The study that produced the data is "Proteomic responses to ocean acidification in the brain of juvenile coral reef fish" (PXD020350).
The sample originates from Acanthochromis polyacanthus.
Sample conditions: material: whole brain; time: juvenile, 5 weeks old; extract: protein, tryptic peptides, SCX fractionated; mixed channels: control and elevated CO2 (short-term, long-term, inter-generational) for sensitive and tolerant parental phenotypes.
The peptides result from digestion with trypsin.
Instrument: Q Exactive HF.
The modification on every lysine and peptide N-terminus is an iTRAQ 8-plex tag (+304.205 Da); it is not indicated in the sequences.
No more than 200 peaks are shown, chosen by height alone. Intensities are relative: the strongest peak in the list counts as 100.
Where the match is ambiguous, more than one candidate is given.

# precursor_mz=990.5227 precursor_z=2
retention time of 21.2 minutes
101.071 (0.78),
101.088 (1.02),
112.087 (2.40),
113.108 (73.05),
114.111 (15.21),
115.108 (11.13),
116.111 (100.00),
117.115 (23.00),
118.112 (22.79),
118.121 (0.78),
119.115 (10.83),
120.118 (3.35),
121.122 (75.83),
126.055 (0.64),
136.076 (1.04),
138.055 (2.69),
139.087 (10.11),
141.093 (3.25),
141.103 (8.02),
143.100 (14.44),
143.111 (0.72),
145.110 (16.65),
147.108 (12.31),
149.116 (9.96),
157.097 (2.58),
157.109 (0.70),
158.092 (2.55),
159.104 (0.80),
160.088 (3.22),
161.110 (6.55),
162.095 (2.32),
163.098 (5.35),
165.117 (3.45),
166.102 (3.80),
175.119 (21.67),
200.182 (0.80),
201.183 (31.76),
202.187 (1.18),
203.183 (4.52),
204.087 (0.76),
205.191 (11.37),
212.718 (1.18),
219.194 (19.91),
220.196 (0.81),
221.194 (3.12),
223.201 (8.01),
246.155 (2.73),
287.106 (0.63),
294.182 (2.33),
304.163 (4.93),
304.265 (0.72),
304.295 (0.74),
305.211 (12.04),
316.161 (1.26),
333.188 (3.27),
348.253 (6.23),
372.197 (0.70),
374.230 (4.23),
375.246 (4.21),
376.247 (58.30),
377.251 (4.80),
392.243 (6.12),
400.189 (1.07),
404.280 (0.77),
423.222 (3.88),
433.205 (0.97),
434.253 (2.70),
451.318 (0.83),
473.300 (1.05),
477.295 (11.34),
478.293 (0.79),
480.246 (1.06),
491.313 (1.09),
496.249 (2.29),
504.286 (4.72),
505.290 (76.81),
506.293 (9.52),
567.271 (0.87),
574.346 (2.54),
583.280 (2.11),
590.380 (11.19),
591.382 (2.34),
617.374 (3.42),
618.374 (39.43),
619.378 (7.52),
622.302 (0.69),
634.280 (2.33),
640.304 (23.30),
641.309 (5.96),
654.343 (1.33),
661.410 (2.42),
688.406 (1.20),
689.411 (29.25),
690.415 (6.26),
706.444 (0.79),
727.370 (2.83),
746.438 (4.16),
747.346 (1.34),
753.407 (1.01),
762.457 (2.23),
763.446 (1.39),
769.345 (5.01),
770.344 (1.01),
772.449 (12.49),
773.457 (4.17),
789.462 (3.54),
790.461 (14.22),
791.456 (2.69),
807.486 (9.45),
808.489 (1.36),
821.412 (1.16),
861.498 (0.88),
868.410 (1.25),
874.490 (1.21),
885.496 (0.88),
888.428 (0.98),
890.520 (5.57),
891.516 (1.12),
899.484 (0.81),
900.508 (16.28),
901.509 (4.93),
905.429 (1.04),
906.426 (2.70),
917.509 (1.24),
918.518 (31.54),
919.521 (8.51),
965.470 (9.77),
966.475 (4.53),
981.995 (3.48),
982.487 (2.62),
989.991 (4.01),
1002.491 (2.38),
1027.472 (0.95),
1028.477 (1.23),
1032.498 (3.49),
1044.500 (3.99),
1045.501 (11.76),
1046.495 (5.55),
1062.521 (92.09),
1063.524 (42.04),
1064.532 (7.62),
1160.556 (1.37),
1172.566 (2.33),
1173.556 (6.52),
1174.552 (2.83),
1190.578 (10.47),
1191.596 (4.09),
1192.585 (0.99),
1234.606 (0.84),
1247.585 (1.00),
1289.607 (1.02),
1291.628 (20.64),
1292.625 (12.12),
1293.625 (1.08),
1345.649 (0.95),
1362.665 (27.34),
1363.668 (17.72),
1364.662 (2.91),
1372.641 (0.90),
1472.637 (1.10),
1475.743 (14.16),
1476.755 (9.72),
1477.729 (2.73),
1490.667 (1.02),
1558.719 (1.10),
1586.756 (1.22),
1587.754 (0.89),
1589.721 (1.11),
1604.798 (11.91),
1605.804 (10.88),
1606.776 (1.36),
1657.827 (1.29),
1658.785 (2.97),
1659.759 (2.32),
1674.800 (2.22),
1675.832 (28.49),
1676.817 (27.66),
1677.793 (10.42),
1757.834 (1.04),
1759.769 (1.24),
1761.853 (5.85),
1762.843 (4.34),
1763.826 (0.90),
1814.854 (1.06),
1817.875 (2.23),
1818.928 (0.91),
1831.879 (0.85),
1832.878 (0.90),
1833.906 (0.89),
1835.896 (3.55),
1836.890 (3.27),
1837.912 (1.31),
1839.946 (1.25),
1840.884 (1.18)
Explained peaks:
y1 +R: 175.119
y2 +A: 246.155
y3 +S: 333.188
y4 +Y: 496.249
y5 +S: 583.280
y6 +G: 640.304
y7 +E: 769.345
y8 +V: 868.410
y9 +P: 965.470
y10 +P: 1062.521
y11 +Q: 1190.578
y12 +T: 1291.628
y13 +A: 1362.665
y14 +I: 1475.743
y15 +E: 1604.798
b1 +A: 376.247
b2 +E: 505.290
b3 +I: 618.374
b4 +A: 689.411
b5 +T: 790.461
b6 +Q: 918.518
y1-H2O: 157.109
y1-NH3: 158.092
y3-NH3: 316.161
y6-H2O: 622.302
y10-H2O: 1044.500
y10-NH3: 1045.501
y11-H2O: 1172.566
y11-NH3: 1173.556
y13-NH3: 1345.649
b5-H2O: 772.449
b6-H2O: 900.508
a1: 348.253
a2: 477.295
a3: 590.380
a6: 890.520
p-NH3^2+: 981.995
internal PPV: 294.182
internal PPVE: 423.222
internal PPVEG: 480.246
immonium Q: 101.071
immonium R-NH3: 112.087
immonium Y: 136.076
intact tag: 305.211
reporter: 113.108
reporter: 114.111
reporter: 115.108
reporter: 116.111
reporter: 117.115
reporter: 118.112
reporter: 118.121
reporter: 119.115
reporter: 120.118
reporter: 121.122
b1 M+1: 377.251
b2 M+1: 506.293
a3 M+1: 591.382
b3 M+1: 619.378
y6 M+1: 641.309
b4 M+1: 690.415
y7 M+1: 770.344
b5-H2O M+1: 773.457
a6 M+1: 891.516
b6-H2O M+1: 901.509
b6 M+1: 919.521
y9 M+1: 966.475
y10-NH3 M+1: 1046.495
y10 M+1: 1063.524
y10 M+2: 1064.532
y11-NH3 M+1: 1174.552
y12 M+1: 1292.625
y12 M+2: 1293.625
y13 M+1: 1363.668
y13 M+2: 1364.662
y14 M+1: 1476.755
y15 M+1: 1605.804
Interpretation: AEIATQPPVEGSYSAR, 99%
Formula: C79[13C]7H138N23[15N]O29
Monoisotopic mass: 1979.0267 Da
Precursor error: +2.1 ppm
Bonds covered: 15 of 15
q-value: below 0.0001
Neutral mass: 1979.031 Da